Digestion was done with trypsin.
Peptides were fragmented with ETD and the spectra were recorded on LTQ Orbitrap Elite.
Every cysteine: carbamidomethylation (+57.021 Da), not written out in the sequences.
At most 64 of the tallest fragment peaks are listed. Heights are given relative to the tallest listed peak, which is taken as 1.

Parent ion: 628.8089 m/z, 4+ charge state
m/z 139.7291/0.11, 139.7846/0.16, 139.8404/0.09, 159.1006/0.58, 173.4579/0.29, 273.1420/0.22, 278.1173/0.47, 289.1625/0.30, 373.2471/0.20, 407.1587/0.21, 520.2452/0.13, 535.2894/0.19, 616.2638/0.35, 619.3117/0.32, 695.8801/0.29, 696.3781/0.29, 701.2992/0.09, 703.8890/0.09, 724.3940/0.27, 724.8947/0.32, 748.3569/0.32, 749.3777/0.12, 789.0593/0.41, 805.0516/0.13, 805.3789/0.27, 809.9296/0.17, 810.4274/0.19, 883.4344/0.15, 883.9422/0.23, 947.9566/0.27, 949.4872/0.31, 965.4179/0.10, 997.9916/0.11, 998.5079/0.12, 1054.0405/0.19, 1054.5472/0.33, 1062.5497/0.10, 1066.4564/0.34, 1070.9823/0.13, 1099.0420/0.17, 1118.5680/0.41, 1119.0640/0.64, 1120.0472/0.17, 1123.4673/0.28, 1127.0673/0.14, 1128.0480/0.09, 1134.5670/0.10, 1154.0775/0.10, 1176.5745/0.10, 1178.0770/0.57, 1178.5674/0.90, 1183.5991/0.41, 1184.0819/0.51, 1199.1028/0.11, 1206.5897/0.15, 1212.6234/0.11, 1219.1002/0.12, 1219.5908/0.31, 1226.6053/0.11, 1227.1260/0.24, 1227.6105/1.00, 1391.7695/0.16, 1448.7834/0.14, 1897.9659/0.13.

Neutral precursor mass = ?
Computed: 2511.206 Da. Method: (m/z − 1.00728) × 4.

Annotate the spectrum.
289.1625 [y2 +NR], 159.1006 [z1 +R], 273.1420 [z2 +N], 616.2638 [z5 +DPM], 535.2894 [z9^2], 695.8801 [z12^2 +ALH], 724.3940 [z13^2 +G], 883.4344 [z16^2 +GCT], 947.9566 [z17^2 +E], 1054.0405 [z19^2 +IV], 1118.5680 [z20^2 +E], 789.0593 [z21^3 +E], 278.1173 [c2 +ME], 407.1587 [c3 +E], 520.2452 [c4 +I], 619.3117 [c5 +V], 748.3569 [c6 +E], 805.3789 [c7 +G], 965.4179 [c8 +C], 1066.4564 [c9 +T], 1123.4673 [c10 +G], 1897.9659 [c17], 949.4872 [c17^2], 1178.0770 [c21^2], 1391.7695 [z12+H], 1448.7834 [z13+H], 696.3781 [z12^2 13C], 724.8947 [z13^2 13C], 883.9422 [z16^2 13C], 1054.5472 [z19^2 13C], 1119.0640 [z20^2 13C]

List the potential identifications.
MEEIVEGCTGALHILARDPMNR
Match confidence: 0.99